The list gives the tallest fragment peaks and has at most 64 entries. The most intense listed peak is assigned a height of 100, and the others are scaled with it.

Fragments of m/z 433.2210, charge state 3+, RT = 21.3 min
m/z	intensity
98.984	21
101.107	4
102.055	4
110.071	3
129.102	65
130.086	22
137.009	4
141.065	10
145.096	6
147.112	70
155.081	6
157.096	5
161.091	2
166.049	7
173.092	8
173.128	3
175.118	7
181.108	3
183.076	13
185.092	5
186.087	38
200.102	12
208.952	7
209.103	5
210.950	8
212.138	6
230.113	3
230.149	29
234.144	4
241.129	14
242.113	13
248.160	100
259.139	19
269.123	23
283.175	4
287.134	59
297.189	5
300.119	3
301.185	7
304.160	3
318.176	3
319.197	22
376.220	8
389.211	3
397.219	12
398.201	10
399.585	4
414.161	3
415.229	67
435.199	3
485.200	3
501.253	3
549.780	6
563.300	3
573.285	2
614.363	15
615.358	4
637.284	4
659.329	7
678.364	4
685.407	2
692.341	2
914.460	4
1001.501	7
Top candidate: AQPSDNAPAKGNK (99%)
Modified residues: none
Formula: C53H88N18O20
Precursor mass error: -0.8 ppm
Explained intensity: 27%
Observed mass: 1296.641 Da
Residues the ladder does not order: A1-Q2, D5-N6, P8-K10, G11-N12
Fragment annotation: y1 +K = 147.112, y3 +GN = 318.176, y6 +PAK = 614.363, y7 +A = 685.407, y9 +DN = 914.460, y10 +S = 1001.501, y10^2 = 501.253, y11^2 +P = 549.780, b2 +AQ = 200.102, y1-H2O = 129.102, y1-NH3 = 130.086, b2-NH3 = 183.076, imm. K = 101.107

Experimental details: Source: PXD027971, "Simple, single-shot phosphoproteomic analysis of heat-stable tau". Species listed for the study: Macaca mulatta and Rattus norvegicus. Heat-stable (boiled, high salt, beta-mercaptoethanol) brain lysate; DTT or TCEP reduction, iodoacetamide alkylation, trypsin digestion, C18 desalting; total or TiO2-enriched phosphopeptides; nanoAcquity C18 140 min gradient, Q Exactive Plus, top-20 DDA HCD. Peptides were produced with trypsin as the protease.